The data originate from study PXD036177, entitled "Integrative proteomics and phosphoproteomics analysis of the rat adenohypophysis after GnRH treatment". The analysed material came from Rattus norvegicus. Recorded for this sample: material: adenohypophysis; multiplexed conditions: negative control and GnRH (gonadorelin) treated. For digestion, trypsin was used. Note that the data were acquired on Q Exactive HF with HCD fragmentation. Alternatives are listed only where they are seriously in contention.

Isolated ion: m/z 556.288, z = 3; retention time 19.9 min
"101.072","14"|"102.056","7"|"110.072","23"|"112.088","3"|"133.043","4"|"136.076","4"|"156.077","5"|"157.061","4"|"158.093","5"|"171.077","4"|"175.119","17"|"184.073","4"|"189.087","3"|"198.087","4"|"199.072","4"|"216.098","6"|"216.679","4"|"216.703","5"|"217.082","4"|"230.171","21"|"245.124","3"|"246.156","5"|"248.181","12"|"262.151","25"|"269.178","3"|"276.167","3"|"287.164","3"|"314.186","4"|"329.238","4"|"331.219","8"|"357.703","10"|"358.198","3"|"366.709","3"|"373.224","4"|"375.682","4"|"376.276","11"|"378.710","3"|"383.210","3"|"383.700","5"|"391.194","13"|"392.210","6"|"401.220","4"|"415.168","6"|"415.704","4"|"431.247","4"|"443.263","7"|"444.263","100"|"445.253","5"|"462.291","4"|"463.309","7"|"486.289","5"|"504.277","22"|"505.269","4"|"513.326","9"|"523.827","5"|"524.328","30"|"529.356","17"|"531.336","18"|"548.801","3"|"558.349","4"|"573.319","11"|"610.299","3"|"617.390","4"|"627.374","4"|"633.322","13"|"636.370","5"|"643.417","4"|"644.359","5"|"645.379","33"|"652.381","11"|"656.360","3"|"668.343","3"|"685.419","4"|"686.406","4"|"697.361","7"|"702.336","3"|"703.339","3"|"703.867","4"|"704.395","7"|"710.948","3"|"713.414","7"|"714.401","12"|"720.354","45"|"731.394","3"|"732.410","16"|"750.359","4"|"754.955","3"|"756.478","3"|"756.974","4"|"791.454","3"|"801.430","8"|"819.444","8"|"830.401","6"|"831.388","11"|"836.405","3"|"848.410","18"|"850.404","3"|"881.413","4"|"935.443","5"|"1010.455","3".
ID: (tmt)-TLSNSSQSELESR
Match confidence: 0.99
Chemical formula: C64[13C]4H116N19[15N]O28
Theoretical neutral mass: 1665.8372 Da
Matched intensity: 41%
Bond coverage: 11 of 12
Species: Rattus norvegicus
Measured neutral mass: 1665.842 Da
Residues the ladder does not order: L2-S3
Annotation:
  101.072 Imm-Q
  102.056 Imm-E
  112.088 Imm-R-NH3
  158.093 y(1)-NH3
  175.119 y(1)
  230.171 tag ion
  245.124 y(2)-NH3
  262.151 y(2)
  331.219 b(1)
  391.194 y(3)
  415.704 y(7)-H2O++
  504.277 y(4)
  513.326 b(3)-H2O
  531.336 b(3)
  627.374 b(4)-H2O
  633.322 y(5)
  645.379 b(4)
  714.401 b(5)-H2O
  720.354 y(6)
  732.410 b(5)
  801.430 b(6)-H2O
  819.444 b(6)
  830.401 y(7)-H2O
  831.388 y(7)-NH3
  848.410 y(7)
  935.443 y(8)